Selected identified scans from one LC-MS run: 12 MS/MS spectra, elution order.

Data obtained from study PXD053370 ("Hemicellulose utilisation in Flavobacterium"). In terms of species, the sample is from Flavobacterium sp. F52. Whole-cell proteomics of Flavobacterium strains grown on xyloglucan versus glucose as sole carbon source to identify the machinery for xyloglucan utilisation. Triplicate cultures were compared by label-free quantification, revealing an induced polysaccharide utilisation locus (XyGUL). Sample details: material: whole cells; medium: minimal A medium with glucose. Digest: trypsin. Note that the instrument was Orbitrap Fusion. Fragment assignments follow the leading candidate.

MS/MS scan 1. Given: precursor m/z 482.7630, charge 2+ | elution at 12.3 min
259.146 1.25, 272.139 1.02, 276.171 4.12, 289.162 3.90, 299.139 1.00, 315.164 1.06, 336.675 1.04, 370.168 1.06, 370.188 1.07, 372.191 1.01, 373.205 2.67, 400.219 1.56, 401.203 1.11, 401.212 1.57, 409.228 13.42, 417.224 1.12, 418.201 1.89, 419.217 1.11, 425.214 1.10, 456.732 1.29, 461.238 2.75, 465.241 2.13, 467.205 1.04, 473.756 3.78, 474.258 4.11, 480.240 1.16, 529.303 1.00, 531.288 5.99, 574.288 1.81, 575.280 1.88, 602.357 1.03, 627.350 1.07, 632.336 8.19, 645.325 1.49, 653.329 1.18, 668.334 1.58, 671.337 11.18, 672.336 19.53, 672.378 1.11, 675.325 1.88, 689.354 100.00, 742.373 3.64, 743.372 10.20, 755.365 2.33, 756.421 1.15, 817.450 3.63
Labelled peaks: 289.162: y2, 418.201: y3, 531.288: y4, 632.336: y5, 689.354: y6, 817.450: y7, 409.228: y7 2+, 276.171: b2, 272.139: y2-NH3, 671.337: y6-H2O, 672.336: y6-NH3, 336.675: y6-NH3 2+, 400.219: y7-H2O 2+, 259.146: b2-NH3, 473.756: precursor-H2O 2+, 474.258: precursor-NH3 2+, 401.203: GTLE internal
Sequences that fit:
1) FKGTLENR | almost certain, 99%

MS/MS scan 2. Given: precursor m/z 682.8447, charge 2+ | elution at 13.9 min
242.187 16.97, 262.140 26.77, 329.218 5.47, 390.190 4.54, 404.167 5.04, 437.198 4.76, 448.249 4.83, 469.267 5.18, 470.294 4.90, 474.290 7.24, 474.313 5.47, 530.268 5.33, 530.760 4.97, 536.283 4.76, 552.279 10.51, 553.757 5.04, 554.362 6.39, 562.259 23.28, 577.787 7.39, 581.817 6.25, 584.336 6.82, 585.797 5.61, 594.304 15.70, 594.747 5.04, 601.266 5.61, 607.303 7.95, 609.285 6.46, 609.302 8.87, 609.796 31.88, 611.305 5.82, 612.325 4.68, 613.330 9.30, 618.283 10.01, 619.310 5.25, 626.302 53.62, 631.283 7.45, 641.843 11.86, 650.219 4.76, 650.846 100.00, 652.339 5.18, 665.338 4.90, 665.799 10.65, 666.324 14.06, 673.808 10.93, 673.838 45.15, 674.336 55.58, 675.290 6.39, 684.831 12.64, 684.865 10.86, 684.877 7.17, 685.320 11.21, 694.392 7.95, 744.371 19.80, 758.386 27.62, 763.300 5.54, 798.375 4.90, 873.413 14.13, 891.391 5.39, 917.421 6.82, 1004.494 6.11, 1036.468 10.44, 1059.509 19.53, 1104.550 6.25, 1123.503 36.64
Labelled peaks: 262.140: y2, 474.290: y4, 758.386: y6, 873.413: y7, 1036.468: y8, 1123.503: y9, 562.259: y9 2+, 626.302: y10 2+, 242.187: b2, 329.218: b3, 607.303: b5, 744.371: b6, 891.391: b7, 1004.494: b8, 552.279: b9 2+, 609.796: b10 2+, 694.392: y6-CH4SO, 1059.509: y9-CH4SO, 594.304: y10-CH4SO 2+, 437.198: b7-H2O 2+, 650.846: precursor-CH4SO 2+, 673.838: precursor-H2O 2+, 674.336: precursor-NH3 2+
Sequences that fit:
1) LKSYDHM[+15.9949]LVDK | almost certain, 99%

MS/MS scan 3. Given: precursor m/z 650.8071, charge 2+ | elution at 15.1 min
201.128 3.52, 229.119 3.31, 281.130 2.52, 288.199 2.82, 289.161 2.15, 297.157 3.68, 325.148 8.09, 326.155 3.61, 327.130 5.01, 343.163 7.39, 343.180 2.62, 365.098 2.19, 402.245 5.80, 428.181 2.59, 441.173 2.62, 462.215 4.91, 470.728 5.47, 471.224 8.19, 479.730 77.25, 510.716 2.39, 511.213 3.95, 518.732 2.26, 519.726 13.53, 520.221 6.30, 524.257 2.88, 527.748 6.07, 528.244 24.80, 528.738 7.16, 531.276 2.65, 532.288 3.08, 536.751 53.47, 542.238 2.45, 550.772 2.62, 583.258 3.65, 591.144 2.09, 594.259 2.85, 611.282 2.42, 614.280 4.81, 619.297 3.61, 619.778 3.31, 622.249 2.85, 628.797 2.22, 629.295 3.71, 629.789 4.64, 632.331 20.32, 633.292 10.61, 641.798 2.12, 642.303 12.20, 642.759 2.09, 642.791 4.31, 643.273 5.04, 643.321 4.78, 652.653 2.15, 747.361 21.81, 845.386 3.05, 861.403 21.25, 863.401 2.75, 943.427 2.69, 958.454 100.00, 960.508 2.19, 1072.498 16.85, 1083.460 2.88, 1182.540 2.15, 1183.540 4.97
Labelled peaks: 288.199: y2, 402.245: y3, 632.331: y5, 747.361: y6, 861.403: y7, 958.454: y8, 479.730: y8 2+, 1072.498: y9, 536.751: y9 2+, 229.119: b2, 343.163: b3, 470.728: y8-H2O 2+, 471.224: y8-NH3 2+, 527.748: y9-H2O 2+, 528.244: y9-NH3 2+, 325.148: b3-H2O, 641.798: precursor-H2O 2+, 642.303: precursor-NH3 2+, 327.130: PND internal, 441.173: NPND internal
Sequences that fit:
1) EVNPNDTENIR | almost certain, 99%

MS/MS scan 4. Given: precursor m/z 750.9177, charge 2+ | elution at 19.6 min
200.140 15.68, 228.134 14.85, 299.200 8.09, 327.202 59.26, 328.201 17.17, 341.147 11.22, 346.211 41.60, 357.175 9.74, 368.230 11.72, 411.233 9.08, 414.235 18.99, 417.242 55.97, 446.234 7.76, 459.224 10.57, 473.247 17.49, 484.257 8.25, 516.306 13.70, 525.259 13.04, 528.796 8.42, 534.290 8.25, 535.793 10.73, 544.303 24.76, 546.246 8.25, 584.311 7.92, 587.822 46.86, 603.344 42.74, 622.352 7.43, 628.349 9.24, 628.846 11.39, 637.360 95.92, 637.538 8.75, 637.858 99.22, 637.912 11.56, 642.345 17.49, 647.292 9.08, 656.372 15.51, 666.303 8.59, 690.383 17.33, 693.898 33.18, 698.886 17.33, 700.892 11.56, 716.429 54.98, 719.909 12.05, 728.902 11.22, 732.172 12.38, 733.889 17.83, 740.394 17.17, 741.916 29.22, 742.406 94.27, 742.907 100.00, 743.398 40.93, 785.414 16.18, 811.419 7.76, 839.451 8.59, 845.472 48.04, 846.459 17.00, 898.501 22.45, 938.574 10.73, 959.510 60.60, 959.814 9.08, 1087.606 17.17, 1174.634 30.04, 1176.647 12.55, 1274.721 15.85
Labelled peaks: 346.211: y3, 417.242: y4, 516.306: y5, 603.344: y6, 716.429: y7, 845.472: y8, 959.510: y9, 1087.606: y10, 544.303: y10 2+, 1174.634: y11, 587.822: y11 2+, 637.360: y12 2+, 693.898: y13 2+, 228.134: b2, 327.202: b3, 414.235: b4, 656.372: b6, 785.414: b7, 898.501: b8, 642.345: b12 2+, 535.793: y10-NH3 2+, 628.349: y12-H2O 2+, 628.846: y12-NH3 2+, 484.257: b9-H2O 2+, 534.290: b10-NH3 2+, 200.140: a2, 741.916: precursor-H2O 2+, 742.406: precursor-NH3 2+, 357.175: NEL internal, 637.858: y12 2+ isotope, 742.907: precursor-NH3 2+ isotope
Sequences that fit:
1) NIVSKNELSVAQAK | almost certain, 99%

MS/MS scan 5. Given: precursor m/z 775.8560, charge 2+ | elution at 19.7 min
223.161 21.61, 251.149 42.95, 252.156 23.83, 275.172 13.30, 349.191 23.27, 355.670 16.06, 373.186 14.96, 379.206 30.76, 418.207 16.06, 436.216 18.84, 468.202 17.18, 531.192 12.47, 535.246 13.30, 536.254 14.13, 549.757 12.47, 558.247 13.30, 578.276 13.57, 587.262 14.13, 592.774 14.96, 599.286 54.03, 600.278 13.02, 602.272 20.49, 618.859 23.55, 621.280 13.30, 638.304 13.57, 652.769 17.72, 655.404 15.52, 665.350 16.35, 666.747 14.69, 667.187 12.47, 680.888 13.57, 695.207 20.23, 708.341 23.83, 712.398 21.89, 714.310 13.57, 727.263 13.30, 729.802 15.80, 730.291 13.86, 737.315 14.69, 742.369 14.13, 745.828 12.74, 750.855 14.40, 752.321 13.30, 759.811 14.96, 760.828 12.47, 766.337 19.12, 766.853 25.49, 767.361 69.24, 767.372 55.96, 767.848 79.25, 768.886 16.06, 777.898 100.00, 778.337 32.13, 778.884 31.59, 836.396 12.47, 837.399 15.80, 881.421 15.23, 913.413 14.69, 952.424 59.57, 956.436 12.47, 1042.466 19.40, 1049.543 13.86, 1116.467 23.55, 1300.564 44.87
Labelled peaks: 436.216: y4, 599.286: y5, 714.310: y6, 913.413: y8, 1300.564: y12, 251.149: b2, 379.206: b4, 638.304: b6, 837.399: b8, 952.424: b9, 558.247: b10 2+, 418.207: y4-H2O, 621.280: b6-NH3, 468.202: b9-NH3 2+, 766.853: precursor-H2O 2+, 373.186: LGAM internal
Sequences that fit:
1) HLGAMQAQDYAM[+15.9949]AK | highly likely, 90%

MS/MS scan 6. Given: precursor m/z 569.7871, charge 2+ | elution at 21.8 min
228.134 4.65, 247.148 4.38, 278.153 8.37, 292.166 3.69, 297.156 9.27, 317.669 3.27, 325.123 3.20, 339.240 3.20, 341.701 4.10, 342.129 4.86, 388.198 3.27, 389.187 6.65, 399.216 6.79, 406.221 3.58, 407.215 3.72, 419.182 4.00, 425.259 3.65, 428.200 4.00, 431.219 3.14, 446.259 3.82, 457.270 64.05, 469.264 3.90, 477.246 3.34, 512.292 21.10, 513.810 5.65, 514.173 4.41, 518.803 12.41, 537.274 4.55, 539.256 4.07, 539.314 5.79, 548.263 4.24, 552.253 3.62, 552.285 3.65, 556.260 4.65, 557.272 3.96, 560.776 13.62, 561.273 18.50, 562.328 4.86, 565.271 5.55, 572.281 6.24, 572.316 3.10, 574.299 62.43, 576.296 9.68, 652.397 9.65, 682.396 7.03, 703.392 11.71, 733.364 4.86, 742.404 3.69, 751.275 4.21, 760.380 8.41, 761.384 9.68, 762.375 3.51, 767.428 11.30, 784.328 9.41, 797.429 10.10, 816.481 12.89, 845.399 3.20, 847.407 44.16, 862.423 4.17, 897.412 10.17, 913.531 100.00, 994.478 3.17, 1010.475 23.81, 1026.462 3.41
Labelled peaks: 278.153: y2, 477.246: y4, 574.299: y5, 760.380: y6, 847.407: y7, 1010.475: y8, 292.166: b2, 565.271: b4, 733.364: b6, 431.219: b7 2+, 388.198: y3-H2O, 389.187: y3-NH3, 557.272: y5-NH3, 560.776: precursor-H2O 2+, 561.273: precursor-NH3 2+, 297.156: PAQ internal
Sequences that fit:
1) KYSWPAQMK | almost certain, 99%

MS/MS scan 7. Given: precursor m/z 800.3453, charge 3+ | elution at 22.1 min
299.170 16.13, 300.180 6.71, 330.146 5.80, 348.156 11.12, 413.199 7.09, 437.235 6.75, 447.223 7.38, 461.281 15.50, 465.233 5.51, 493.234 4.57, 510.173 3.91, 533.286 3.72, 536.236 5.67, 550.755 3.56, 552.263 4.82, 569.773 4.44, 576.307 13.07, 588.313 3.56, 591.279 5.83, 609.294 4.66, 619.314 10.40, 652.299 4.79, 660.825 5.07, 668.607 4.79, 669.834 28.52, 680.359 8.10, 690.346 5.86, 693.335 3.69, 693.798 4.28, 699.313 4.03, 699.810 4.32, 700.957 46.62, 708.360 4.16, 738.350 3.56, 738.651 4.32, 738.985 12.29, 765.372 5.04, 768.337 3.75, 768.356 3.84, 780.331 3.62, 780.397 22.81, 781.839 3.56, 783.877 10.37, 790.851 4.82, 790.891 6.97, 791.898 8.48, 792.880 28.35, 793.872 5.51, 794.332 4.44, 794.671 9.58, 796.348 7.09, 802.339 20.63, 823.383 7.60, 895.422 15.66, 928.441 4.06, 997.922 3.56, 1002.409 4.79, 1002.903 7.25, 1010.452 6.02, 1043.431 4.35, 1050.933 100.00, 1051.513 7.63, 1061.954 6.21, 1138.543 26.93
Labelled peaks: 536.236: y4, 765.372: y6, 928.441: y7, 493.234: y8 2+, 796.348: y13 2+, 1002.409: y16 2+, 1050.933: y17 2+, 700.957: y17 3+, 738.651: y18 3+, 299.170: b3, 533.286: b5, 794.671: precursor-NH3 3+, 510.173: PHC[+57.0215]D internal, 1002.903: y16 2+ isotope
Sequences that fit:
1) NAIPHC[+57.0215]DSFEENGYTKEEMK | highly likely, 90%

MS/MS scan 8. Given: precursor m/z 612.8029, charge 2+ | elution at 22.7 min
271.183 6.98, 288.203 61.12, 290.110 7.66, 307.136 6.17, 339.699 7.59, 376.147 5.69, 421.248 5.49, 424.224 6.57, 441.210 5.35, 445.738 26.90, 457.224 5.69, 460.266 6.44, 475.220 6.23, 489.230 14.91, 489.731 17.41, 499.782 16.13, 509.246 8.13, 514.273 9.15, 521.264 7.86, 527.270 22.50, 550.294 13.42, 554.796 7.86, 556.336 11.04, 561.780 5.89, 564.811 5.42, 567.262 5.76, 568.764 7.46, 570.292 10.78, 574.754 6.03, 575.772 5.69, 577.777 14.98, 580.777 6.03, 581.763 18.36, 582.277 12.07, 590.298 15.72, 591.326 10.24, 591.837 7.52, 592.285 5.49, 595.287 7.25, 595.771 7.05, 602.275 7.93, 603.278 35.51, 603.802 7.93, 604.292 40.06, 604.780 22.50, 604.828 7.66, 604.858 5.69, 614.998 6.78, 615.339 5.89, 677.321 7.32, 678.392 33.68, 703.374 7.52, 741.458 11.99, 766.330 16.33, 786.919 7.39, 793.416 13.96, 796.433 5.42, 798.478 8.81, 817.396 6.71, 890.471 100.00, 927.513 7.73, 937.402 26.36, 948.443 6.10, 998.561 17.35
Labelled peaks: 288.203: y2, 550.294: y4, 678.392: y5, 339.699: y5 2+, 793.416: y6, 890.471: y7, 445.738: y7 2+, 527.270: y8 2+, 937.402: b8, 575.772: y9-NH3 2+, 307.136: a3, 603.802: precursor-H2O 2+, 604.292: precursor-NH3 2+, 376.147: YPD internal, 603.278: PDKFD internal
Sequences that fit:
1) GNYPDKFDIR | almost certain, 99%

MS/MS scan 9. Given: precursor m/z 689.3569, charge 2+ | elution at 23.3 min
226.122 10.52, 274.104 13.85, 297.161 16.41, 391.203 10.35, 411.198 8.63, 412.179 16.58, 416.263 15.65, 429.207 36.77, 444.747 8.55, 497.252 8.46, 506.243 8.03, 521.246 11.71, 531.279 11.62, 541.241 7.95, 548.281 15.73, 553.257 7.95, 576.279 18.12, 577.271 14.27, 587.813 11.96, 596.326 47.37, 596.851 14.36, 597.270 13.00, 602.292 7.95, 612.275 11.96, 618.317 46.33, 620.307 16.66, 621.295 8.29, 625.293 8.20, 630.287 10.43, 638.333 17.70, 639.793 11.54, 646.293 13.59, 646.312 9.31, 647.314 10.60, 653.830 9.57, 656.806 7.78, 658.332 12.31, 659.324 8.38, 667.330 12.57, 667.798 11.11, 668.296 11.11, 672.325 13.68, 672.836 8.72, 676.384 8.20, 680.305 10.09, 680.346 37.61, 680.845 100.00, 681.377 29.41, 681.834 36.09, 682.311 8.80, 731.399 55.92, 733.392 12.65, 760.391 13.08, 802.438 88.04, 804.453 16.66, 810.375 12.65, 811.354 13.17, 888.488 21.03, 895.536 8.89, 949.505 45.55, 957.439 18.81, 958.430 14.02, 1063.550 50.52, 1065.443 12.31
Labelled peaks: 416.263: y3, 531.279: y4, 618.317: y5, 731.399: y6, 802.438: y7, 949.505: y8, 1063.550: y9, 596.326: y10 2+, 653.830: y11 2+, 429.207: b4, 576.279: b5, 647.314: b6, 760.391: b7, 602.292: b11 2+, 587.813: y10-NH3 2+, 297.161: b3-H2O, 411.198: b4-H2O, 412.179: b4-NH3, 630.287: b6-NH3, 548.281: a5, 680.346: precursor-H2O 2+, 680.845: precursor-NH3 2+
Sequences that fit:
1) ADKNFALSDQIR | almost certain, 99%

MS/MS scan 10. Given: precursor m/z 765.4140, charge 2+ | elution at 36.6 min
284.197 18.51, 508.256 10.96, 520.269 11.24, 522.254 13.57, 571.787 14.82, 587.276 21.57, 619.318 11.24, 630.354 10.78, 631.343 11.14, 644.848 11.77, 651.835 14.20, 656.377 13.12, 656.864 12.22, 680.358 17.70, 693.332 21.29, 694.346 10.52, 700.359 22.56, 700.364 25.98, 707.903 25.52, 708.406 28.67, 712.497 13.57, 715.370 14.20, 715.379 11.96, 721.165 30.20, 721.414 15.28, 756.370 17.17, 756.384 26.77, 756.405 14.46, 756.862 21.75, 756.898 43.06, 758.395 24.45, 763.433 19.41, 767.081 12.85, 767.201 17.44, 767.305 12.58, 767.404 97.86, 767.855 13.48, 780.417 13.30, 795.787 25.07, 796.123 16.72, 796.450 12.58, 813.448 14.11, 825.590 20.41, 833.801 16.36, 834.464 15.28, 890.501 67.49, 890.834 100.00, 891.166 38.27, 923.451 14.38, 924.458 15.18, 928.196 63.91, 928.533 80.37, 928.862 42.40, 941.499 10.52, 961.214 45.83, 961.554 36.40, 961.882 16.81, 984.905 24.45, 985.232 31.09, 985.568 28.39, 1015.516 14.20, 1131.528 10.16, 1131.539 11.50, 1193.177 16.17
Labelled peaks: 707.903: y12 2+, 587.276: b5, 700.364: b6, 813.448: b7, 941.499: b8, 571.787: b10 2+, 756.405: precursor-H2O 2+, 756.898: precursor-NH3 2+, 708.406: y12 2+ isotope
Sequences that fit:
1) DRLSDLIQNSIQK | highly likely, 90%

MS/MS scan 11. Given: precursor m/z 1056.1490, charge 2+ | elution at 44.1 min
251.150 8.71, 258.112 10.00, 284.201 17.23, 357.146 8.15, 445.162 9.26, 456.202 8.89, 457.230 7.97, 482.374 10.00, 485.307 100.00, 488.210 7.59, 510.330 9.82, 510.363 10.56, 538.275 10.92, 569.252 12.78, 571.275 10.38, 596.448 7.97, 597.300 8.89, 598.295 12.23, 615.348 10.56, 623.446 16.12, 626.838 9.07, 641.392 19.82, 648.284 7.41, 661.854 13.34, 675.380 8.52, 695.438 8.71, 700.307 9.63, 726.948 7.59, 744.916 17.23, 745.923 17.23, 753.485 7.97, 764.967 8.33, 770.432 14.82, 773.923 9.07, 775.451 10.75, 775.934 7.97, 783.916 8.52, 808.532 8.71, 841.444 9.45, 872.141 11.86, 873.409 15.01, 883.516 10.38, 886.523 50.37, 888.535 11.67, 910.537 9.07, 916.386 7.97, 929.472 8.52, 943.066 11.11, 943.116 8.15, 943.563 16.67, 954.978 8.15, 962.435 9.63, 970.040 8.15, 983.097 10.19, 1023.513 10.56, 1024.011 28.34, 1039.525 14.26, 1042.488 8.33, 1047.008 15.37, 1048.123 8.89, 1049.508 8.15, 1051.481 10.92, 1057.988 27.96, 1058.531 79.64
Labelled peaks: 485.307: y5, 641.392: y7, 770.432: y8, 883.516: y9, 744.916: y15 2+, 886.523: y18 2+, 943.066: y19 2+, 510.363: b5, 623.446: b6, 808.532: b8, 983.097: b20 2+, 726.948: b14-H2O 2+, 943.563: y19 2+ isotope
Sequences that fit:
1) LLIGLLGQGHILLEGVPGLAK | almost certain, 99%

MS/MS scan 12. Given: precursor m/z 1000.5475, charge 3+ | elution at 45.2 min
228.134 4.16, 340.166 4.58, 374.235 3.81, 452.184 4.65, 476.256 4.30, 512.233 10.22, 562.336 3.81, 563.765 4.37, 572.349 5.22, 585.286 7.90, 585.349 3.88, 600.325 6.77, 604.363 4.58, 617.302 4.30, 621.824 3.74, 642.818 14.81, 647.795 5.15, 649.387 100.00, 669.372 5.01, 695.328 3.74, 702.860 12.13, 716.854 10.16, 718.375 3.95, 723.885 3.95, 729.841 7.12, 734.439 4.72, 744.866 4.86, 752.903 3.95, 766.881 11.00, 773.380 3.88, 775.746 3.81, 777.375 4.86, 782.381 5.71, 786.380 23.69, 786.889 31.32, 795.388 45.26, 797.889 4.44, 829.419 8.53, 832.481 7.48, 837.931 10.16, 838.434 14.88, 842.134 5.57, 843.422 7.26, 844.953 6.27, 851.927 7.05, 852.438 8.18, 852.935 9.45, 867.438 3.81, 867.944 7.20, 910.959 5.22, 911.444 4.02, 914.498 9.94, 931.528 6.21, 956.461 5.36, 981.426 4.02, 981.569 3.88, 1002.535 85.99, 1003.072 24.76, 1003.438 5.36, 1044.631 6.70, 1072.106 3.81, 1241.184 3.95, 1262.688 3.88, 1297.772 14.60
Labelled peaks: 604.363: y5, 832.481: y7, 931.528: y8, 1044.631: y9, 572.349: y10 2+, 1297.772: y12, 649.387: y12 2+, 734.439: y14 2+, 1072.106: y20 2+, 476.256: b4, 642.818: b11 2+, 766.881: b13 2+, 795.388: b14 2+, 851.927: b15 2+, 1262.688: b23 2+, 786.380: b14-H2O 2+, 786.889: b14-NH3 2+, 843.422: b15-NH3 2+
Sequences that fit:
1) FLSQPFHVAEQFTGIPGVLVDIKDTIK | highly likely, 90%